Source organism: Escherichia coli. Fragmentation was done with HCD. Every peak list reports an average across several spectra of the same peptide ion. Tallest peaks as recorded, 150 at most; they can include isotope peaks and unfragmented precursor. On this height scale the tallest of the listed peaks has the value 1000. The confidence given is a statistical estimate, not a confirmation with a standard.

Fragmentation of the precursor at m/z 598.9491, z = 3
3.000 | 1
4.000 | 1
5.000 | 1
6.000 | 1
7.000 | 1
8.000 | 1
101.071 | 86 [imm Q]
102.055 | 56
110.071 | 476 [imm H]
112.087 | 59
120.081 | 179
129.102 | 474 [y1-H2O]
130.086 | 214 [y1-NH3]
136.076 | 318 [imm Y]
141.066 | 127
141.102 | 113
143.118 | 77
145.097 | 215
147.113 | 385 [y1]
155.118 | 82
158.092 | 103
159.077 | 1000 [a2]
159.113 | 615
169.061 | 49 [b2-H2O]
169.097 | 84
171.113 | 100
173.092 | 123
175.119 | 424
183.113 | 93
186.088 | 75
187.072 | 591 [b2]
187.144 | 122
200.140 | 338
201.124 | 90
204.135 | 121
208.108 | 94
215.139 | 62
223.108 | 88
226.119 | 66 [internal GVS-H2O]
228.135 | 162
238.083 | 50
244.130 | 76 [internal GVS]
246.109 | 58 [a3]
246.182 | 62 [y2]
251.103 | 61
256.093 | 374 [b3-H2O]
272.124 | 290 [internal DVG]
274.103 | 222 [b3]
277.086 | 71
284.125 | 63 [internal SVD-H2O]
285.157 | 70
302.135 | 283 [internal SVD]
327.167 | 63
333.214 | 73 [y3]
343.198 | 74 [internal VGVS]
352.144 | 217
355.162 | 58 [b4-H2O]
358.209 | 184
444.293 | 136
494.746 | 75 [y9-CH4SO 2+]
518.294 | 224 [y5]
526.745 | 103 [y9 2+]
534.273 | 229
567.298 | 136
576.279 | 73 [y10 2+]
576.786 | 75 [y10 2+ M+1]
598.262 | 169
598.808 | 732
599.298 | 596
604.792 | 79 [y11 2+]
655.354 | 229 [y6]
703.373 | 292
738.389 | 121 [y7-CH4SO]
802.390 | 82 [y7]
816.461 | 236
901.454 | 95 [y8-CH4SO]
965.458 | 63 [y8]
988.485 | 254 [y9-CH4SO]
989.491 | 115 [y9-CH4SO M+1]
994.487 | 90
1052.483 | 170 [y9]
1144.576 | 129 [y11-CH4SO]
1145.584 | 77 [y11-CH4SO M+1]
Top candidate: DASVDVGVSYM[Oxidation]HGQSVK [confident]
PTMs: oxidation on M11
Molecular formula: C75H119N21O28S
Monoisotopic mass: 1793.8254 Da
Share of listed intensity explained: 51%
Bond coverage: 12 of 16
Protein match: Long-chain fatty acid transport protein (fadL, P10384)
Organism: Escherichia coli
Stretches of unproven order: D1-A2, V4-V6, G13-Q14